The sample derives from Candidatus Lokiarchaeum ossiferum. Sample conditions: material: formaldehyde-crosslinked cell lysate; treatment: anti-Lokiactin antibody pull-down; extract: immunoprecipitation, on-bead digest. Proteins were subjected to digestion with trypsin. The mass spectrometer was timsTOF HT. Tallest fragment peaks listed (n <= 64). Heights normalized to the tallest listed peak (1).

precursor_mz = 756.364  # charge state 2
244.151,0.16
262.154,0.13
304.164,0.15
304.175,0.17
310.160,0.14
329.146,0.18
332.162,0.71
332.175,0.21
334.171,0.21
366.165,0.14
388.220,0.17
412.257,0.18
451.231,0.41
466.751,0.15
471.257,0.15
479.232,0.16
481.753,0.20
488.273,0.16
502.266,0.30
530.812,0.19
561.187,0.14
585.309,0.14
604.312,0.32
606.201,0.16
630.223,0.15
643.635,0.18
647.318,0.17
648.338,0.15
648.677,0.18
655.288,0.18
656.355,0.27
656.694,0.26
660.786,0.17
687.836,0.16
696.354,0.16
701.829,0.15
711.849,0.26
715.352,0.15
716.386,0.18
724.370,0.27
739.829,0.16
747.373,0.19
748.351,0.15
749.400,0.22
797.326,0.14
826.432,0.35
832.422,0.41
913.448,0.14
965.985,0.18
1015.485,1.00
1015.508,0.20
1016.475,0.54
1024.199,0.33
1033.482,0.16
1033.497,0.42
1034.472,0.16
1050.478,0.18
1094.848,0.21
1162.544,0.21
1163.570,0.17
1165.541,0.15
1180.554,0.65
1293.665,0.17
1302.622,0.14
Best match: M(ox)ALFW(ox)DLDQVNK
Confidence in the match: low, 40%
Next best: none in contention
Neutral mass: 1510.713 Da
Matched peaks: {"304.164": "a3", "332.162": "b3", "451.231": "a4", "471.257": "y4-NH3", "479.232": "b4", "488.273": "y4", "585.309": "y5-H2O", "647.318": "y10²⁺", "716.386": "y6", "747.373": "precursor-H2O²⁺", "1015.485": "y8-H2O", "1016.475": "y8-NH3", "1033.497": "y8", "1162.544": "y9-H2O", "1180.554": "y9", "1293.665": "y10"}